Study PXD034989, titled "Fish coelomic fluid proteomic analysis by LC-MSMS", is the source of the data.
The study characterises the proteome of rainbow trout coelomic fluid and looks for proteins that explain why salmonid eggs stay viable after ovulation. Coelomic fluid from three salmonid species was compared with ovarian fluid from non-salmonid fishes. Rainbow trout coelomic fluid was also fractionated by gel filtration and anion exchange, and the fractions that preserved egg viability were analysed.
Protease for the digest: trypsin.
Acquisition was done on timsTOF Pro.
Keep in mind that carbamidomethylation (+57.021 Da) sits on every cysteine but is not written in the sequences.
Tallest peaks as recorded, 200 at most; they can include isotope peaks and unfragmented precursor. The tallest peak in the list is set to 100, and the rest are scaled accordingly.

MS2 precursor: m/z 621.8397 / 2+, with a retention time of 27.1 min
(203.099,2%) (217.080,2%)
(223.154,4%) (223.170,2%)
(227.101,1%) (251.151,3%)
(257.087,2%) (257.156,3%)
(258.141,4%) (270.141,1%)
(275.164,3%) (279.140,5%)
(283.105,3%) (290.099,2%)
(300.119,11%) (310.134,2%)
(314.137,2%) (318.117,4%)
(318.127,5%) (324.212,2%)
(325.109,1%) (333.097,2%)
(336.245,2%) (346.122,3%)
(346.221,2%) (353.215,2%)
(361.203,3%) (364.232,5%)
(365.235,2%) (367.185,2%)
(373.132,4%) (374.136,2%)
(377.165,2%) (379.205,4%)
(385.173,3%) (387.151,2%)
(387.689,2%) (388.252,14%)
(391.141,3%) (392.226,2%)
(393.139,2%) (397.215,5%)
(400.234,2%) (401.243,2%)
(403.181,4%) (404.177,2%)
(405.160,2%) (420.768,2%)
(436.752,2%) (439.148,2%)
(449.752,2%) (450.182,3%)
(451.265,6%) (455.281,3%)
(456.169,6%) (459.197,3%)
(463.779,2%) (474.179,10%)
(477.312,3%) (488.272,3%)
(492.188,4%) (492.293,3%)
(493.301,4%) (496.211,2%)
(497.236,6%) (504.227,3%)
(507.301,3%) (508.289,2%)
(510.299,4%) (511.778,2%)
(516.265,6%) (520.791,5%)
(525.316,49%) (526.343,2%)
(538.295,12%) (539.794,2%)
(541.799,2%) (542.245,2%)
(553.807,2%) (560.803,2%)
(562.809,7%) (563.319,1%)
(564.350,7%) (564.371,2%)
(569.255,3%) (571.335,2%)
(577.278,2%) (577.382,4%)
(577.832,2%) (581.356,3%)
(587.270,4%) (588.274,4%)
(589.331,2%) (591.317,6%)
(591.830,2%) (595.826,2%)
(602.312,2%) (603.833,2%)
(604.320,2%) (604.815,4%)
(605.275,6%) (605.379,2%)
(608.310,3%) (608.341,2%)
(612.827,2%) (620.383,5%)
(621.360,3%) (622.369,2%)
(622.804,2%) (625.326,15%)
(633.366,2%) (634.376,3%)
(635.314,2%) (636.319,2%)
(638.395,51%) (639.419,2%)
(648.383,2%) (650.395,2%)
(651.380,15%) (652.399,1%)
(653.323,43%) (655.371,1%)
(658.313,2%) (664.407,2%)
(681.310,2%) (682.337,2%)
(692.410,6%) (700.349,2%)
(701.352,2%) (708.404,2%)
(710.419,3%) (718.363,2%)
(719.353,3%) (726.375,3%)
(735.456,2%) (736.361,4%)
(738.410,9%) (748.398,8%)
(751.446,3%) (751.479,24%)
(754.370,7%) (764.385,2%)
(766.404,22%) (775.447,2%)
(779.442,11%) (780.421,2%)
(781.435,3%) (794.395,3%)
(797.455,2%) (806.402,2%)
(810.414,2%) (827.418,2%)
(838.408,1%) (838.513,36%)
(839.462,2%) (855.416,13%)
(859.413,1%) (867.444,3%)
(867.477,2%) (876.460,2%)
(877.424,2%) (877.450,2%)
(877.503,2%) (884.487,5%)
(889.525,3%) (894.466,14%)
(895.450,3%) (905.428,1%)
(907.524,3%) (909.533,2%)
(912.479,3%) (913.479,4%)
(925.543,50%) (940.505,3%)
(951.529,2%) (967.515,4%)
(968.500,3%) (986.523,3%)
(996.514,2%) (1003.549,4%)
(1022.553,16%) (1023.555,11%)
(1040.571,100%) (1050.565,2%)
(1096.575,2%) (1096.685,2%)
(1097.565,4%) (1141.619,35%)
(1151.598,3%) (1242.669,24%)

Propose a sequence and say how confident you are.
TTDSSILHIQK, 0.99

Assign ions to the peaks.
203.099 b2 | 217.080 internal-TD | 223.154 internal-LH-CO | 251.151 internal-LH | 258.141 y2-NH3 | 290.099 internal-DSS | 300.119 b3-H2O | 318.127 b3 | 364.232 internal-ILH | 365.235 internal-ILH isotope | 377.165 a4 | 379.205 internal-HIQ | 387.151 b4-H2O | 388.252 y3 | 403.181 internal-DSSI | 405.160 b4 | 451.265 internal-SILH | 474.179 b5-H2O | 492.188 b5 | 492.293 internal-LHIQ | 507.301 y4-H2O | 508.289 y4-NH3 | 511.778 y9-H2O++ | 520.791 y9++ | 525.316 y4 | 577.278 a6 | 587.270 b6-H2O | 605.275 b6 | 612.827 precursor-H2O++ | 638.395 y5 | 700.349 b7-H2O | 718.363 b7 | 751.479 y6 | 827.418 a8 | 838.513 y7 | 855.416 b8 | 907.524 y8-H2O | 925.543 y8 | 940.505 a9 | 968.500 b9 | 1022.553 y9-H2O | 1023.555 y9-H2O isotope | 1040.571 y9 | 1141.619 y10 | 1242.669 precursor

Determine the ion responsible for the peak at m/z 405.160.
m/z 405.160: b4, the first 4 residues (TTDS), charge 1+.